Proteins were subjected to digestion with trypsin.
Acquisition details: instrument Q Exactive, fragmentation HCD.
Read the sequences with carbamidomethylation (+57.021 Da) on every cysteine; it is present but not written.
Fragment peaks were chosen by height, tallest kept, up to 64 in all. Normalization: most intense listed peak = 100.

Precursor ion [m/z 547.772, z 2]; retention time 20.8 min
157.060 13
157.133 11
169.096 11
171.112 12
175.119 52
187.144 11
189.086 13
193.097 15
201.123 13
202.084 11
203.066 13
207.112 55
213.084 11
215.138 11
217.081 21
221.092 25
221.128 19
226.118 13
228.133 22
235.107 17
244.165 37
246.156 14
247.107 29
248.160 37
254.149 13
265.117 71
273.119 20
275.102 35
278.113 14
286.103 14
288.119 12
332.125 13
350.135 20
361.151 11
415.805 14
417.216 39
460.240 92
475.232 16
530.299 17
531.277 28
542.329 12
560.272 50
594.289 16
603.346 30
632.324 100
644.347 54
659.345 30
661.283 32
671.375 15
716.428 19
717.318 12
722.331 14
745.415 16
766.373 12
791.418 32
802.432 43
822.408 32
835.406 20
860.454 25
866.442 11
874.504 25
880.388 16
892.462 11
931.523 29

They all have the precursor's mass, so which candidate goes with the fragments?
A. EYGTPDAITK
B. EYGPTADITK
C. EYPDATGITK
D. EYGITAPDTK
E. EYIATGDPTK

D

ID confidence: 99%
Fragment assignments: 248.160 [y2], 460.240 [y4], 531.277 [y5], 632.324 [y6], 745.415 [y7], 802.432 [y8], 350.135 [b3], 275.102 [b2-H2O], 332.125 [b3-H2O], 265.117 [a2]